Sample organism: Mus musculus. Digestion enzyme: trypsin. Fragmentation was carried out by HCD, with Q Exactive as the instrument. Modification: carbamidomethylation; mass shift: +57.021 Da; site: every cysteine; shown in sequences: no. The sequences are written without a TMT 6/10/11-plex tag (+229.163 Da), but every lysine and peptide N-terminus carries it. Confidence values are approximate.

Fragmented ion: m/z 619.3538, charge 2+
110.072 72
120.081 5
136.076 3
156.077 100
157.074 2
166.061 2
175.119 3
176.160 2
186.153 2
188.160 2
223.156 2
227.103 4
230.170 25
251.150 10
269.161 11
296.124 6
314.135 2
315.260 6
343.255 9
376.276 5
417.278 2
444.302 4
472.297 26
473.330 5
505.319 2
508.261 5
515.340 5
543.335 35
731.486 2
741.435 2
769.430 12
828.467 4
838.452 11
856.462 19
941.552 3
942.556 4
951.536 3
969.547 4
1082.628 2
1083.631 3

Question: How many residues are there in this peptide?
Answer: 9 amino acid residues.

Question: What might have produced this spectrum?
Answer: LEAPESILH, probability 99%

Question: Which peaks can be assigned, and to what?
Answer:
156.077  y1+
269.161  y2+
343.255  b1+
472.297  b2+
543.335  b3+
769.430  b5+
856.462  b6+
969.547  b7+
1082.628  b8+
251.150  y2-H2O+
838.452  b6-H2O+
951.536  b7-H2O+
315.260  a1+
444.302  a2+
515.340  a3+
741.435  a5+
828.467  a6+
941.552  a7+
227.103  internal-PE
296.124  internal-PES-H2O
314.135  internal-PES
110.072  imm H
230.170  cleaved tag
942.556  a7+ M+1

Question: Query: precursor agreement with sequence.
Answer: The theoretical m/z is 619.3531, which gives an error of +1.1 ppm.

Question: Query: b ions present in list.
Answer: b1, b2, b3, b5, b6, b7 and b8.